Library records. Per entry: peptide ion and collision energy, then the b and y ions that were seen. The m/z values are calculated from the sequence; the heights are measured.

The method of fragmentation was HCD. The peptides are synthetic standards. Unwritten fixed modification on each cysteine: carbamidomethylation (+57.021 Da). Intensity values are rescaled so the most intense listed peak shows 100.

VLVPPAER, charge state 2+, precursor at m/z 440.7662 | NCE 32
175.119; 8.0 = y1+,
213.160; 63.0 = b2+,
236.629; 8.0 = y4++,
285.156; 48.0 = y5++,
312.228; 2.0 = b3+,
375.199; 2.0 = y3+,
472.251; 34.0 = y4+,
569.304; 100.0 = y5+,
668.373; 30.0 = y6+,
781.457; 4.0 = y7+

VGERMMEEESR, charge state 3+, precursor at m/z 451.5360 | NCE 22
157.097; 3.0 = b2+,
262.151; 5.0 = y2+,
352.665; 2.0 = b6++,
391.194; 5.0 = y3+,
417.186; 3.0 = b7++,
481.707; 2.0 = b8++,
520.236; 9.0 = y4+,
534.234; 3.0 = y8++,
573.281; 1.0 = b5+,
589.744; 2.0 = b10++,
598.755; 16.0 = y9++,
627.266; 100.0 = y10++,
649.279; 7.0 = y5+,
704.322; 3.0 = b6+,
780.319; 1.0 = y6+,
833.364; 2.0 = b7+

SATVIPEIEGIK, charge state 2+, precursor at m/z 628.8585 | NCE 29
147.113; 1.0 = y1+,
159.076; 6.0 = b2+,
260.124; 13.0 = b3+,
317.218; 3.0 = y3+,
359.193; 19.0 = b4+,
393.224; 7.0 = y7++,
446.261; 2.0 = y4+,
449.766; 4.0 = y8++,
472.277; 4.0 = b5+,
559.345; 4.0 = y5+,
688.388; 1.0 = y6+,
785.440; 100.0 = y7+,
898.524; 33.0 = y8+,
997.593; 10.0 = y9+,
1098.641; 5.0 = y10+

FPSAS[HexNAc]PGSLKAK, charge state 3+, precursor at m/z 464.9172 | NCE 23
147.113; 10.0 = y1+,
218.150; 25.0 = y2+,
245.128; 58.0 = b2+,
273.684; 4.0 = y5++,
332.160; 21.0 = b3+,
346.245; 13.0 = y3+,
350.721; 37.0 = y7++,
403.198; 24.0 = b4+,
459.329; 8.0 = y4+,
531.295; 10.0 = y9++,
546.361; 13.0 = y5+,
603.382; 26.0 = y6+,
623.338; 8.0 = y11++,
693.309; 4.0 = b5+,
700.435; 100.0 = y7+,
1061.584; 4.0 = y9+